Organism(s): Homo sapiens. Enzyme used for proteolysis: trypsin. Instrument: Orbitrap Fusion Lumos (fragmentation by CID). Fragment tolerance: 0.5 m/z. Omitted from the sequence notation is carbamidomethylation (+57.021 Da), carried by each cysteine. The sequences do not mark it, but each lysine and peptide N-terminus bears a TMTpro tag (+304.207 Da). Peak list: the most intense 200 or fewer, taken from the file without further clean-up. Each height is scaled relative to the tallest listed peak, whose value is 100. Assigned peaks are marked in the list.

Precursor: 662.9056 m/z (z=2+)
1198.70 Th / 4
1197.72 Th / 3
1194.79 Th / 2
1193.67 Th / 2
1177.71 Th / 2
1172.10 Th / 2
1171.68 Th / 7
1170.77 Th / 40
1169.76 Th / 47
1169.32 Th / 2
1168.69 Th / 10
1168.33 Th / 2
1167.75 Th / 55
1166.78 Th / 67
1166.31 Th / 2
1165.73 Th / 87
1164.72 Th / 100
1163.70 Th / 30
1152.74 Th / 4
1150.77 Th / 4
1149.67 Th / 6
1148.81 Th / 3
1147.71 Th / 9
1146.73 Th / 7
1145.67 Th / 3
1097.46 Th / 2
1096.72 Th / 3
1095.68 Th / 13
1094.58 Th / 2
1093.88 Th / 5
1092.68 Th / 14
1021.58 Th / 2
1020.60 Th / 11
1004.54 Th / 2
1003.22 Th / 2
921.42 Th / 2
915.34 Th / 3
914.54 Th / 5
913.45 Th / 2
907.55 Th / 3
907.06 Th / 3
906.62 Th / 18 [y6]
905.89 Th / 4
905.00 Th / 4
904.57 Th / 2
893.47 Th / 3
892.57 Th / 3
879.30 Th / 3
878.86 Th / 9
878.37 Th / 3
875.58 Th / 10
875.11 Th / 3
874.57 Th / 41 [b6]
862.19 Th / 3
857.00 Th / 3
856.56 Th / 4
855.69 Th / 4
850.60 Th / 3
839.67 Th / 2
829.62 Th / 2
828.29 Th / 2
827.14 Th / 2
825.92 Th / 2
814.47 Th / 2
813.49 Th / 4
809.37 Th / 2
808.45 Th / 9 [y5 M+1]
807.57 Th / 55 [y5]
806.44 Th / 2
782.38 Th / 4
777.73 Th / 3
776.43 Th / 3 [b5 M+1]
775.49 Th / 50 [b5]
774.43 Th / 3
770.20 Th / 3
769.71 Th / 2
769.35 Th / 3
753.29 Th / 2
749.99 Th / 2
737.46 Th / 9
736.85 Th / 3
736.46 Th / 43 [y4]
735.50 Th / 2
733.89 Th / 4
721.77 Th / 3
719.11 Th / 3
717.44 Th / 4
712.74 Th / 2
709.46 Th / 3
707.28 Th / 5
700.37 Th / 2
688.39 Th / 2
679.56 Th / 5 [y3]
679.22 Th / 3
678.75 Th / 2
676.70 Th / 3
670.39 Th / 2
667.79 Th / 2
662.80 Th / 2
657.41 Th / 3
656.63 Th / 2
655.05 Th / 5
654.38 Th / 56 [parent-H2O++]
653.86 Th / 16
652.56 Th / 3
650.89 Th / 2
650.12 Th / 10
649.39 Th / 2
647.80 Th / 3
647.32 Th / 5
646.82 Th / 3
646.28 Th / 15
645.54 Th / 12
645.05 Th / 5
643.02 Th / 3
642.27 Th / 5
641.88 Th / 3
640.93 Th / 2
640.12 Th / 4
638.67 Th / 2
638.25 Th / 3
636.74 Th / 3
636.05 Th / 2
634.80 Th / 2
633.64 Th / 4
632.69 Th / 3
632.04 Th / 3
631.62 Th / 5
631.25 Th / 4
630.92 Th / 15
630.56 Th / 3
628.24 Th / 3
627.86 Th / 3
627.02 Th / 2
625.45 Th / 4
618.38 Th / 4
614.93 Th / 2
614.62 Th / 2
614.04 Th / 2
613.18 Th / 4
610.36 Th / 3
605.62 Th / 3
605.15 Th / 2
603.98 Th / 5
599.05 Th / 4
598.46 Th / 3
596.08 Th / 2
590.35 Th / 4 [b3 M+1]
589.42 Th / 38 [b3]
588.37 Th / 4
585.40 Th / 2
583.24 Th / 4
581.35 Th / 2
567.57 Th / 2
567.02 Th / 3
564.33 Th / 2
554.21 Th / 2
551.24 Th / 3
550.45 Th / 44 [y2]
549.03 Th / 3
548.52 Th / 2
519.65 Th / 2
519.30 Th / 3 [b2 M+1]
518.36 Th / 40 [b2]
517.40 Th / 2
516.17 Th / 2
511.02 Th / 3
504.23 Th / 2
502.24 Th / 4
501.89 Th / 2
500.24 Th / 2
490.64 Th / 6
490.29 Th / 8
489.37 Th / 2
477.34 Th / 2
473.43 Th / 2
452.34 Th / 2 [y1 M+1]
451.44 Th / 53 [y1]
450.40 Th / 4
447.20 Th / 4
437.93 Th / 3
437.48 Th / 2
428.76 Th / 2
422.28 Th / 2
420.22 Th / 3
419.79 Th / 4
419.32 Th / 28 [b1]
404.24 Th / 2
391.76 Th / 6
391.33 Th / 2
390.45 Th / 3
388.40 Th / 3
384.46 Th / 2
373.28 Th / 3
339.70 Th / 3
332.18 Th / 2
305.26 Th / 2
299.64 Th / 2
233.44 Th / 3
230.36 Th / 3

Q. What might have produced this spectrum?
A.
#1 NVAGEVK, probability 0.99